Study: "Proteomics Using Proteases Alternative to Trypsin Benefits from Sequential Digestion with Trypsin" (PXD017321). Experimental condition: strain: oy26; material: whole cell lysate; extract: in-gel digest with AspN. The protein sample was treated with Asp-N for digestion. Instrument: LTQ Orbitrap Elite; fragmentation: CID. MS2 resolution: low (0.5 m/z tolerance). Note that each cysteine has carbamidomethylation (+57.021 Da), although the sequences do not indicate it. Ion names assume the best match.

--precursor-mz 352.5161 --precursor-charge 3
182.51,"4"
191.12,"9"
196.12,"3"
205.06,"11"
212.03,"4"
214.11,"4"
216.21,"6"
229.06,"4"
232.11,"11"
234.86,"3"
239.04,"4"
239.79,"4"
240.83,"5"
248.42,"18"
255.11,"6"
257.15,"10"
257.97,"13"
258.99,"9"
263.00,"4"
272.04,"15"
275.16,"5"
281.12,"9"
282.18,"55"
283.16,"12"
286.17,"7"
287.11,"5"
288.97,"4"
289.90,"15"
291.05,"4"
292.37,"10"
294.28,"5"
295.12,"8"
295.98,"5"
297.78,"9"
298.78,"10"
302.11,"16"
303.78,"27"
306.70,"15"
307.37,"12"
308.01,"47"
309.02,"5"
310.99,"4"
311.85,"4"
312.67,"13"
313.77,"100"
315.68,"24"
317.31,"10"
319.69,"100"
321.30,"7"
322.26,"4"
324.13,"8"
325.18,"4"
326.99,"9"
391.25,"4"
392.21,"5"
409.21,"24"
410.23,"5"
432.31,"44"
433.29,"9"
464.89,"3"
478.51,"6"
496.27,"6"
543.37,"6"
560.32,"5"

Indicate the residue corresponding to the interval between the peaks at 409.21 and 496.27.
For a gap of 87.06, the match is serine (S), with residue mass 87.03.

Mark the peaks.
432.31 is y4 | 560.32 is y5 | 324.13 is y6^2 | 409.21 is b3 | 205.06 is b3^2 | 496.27 is b4 | 312.67 is b5^2 | 313.77 is b8^3 | 257.15 is y2-NH3 | 410.23 is b3+i | 433.29 is y4+i

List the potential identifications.
1. DRHSQTGRV, confident, 98%

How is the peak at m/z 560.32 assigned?
mz=560.32; ion=y5; description=the last 5 residues (QTGRV), charge 1+